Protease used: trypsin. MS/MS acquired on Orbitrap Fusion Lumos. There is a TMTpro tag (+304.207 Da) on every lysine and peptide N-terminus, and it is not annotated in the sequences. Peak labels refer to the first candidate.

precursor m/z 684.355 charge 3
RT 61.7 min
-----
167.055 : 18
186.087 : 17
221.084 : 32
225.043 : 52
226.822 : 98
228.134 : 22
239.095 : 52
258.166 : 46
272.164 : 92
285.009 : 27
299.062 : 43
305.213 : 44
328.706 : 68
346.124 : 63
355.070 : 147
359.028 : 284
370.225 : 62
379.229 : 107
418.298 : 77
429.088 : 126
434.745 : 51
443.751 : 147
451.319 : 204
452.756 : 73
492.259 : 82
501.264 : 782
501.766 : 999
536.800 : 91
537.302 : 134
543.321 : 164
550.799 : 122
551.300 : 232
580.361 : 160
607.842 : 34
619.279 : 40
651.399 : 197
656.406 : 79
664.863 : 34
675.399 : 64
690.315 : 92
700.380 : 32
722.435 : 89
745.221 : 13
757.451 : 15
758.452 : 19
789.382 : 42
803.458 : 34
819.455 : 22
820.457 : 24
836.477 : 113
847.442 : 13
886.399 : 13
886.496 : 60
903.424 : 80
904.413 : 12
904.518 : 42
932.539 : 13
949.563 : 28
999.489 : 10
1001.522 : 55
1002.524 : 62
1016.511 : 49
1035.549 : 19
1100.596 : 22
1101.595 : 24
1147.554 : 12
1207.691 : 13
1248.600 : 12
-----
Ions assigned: 305.21 (intact tag) | 418.30 (b1) | 619.28 (y6) | 675.40 (b3) | 690.32 (y7) | 789.38 (y8) | 803.46 (b4) | 886.40 (y9-NH3) | 886.50 (b5-H2O) | 903.42 (y9) | 999.49 (y10-NH3) | 1016.51 (y10) | 1035.55 (b6) | 1147.55 (y11) | 1248.60 (y12)
Proposed peptide: IQEQTMLNVADNSGAR, 0.90
PTMs: only the fixed ones; Monoisotopic mass: 2050.0438 Da; Share of listed intensity explained: 10%; Bond coverage: 9 of 15; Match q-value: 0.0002; Stretches of unproven order: Q2-E3, D11-R16
Probable co-eluting peptide: THLTEDVINAAEK [z=3] - 451.32 (y1) | 543.32 (b2) | 580.36 (y2) | 651.40 (y3) | 656.41 (b3) | 722.44 (y4) | 757.45 (b4) | 836.48 (y5) | 949.56 (y6) | 1001.52 (b6) | 1100.60 (b7)